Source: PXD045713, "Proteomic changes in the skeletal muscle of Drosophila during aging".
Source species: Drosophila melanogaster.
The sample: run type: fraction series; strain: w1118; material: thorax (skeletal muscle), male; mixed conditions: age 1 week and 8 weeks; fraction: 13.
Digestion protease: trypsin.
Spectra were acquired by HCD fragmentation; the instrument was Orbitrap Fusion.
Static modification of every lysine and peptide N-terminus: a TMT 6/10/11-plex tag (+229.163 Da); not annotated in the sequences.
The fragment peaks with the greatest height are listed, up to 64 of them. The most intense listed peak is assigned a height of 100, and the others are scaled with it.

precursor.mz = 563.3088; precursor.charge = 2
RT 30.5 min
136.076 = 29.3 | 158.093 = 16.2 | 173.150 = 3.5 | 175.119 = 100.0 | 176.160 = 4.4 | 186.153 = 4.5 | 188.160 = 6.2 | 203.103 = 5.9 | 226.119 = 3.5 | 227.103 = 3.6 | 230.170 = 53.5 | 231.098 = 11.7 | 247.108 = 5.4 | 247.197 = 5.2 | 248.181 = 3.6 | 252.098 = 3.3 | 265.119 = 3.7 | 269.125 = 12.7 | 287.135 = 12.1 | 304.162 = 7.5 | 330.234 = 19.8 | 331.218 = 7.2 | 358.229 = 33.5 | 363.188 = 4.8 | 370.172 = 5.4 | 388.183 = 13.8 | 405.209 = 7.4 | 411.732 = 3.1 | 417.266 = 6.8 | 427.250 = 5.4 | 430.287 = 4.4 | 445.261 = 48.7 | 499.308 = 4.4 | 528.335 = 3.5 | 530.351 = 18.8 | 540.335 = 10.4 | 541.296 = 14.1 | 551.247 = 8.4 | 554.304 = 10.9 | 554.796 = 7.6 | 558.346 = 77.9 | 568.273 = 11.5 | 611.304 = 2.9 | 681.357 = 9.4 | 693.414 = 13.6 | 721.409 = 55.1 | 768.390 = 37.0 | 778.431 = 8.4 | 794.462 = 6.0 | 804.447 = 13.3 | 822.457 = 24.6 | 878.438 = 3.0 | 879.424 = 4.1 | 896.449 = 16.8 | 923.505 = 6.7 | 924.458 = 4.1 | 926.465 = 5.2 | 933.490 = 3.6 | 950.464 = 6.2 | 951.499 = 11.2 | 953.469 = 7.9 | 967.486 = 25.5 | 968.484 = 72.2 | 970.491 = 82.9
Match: QSIYTER (confidence 70%); alternatively QISYTER (confidence 5%)
Neutral mass: 1124.603 Da
Fragment ions (first sequence):
imm Y 136.076
y_1-NH3+ 158.093
y_1+ 175.119
internal TE-CO 203.103
tag ion 230.170
internal TE 231.098
internal YT-H2O 247.108
internal YT 265.119
y_2-NH3+ 287.135
y_2+ 304.162
a_1+ 330.234
b_1+ 358.229
y_3-NH3+ 388.183
y_3+ 405.209
a_2+ 417.266
b_2-H2O+ 427.250
b_2+ 445.261
a_3+ 530.351
b_3-H2O+ 540.335
y_4-NH3+ 551.247
prec-H2O++ 554.304
prec-NH3++ 554.796
b_3+ 558.346
y_4+ 568.273
y_5+ 681.357
a_4+ 693.414
b_4+ 721.409
y_6+ 768.390
a_5+ 794.462
b_5-H2O+ 804.447
b_5+ 822.457
a_6+ 923.505
b_6-H2O+ 933.490
b_6+ 951.499